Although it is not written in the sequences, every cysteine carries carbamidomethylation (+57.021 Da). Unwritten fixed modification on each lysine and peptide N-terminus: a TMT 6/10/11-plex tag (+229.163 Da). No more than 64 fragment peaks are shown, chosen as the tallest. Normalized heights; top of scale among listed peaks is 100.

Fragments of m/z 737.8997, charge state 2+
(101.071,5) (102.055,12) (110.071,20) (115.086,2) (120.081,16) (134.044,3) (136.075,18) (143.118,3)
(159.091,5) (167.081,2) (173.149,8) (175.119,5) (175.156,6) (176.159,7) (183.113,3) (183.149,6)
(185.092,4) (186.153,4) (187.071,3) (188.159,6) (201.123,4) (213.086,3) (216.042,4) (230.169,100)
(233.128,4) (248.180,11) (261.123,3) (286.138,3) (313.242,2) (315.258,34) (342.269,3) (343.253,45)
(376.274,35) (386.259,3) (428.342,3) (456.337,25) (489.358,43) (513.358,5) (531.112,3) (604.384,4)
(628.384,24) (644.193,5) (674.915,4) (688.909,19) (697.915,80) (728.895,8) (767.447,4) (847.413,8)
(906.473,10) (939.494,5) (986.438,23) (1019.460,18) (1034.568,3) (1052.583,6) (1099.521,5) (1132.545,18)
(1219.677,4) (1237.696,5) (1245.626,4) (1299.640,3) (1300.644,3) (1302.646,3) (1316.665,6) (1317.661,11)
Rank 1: ILGDY[+79.9663]DIK
Posterior probability: 99%
Chemical formula: C59[13C]8H110N11[15N]2O21P
Bond coverage: 7 of 7
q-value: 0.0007
Species: Mus musculus
Neutral mass: 1473.785 Da
Order not fixed by the main ion series: none
Assignments: Y immonium 136.075, Y(ph) immonium 216.042, cleaved tag 230.169, internal-LGD 286.138, a1 315.258, b1 343.253, y1 376.274, a2 428.342, b2 456.337, y2 489.358, b3 513.358, internal-GDY[+79.9663]D 531.112, y3 604.384, b4 628.384, prec-H3PO4^2+ 688.909, prec-H2O^2+ 728.895, y4 847.413, b6 986.438, y6 1019.460, b7 1099.521, y7 1132.545

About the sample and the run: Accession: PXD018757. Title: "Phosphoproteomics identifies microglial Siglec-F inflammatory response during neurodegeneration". The sample was prepared from Mus musculus. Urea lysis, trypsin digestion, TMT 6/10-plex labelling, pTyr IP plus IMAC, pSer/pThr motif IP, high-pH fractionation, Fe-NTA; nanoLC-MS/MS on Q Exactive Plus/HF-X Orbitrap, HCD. Sample conditions: method: TMT labelled, phosphopeptide enrichment, LC-MS/MS; extract: phosphotyrosine enrichment. Proteins were proteolysed with trypsin. These are HCD spectra.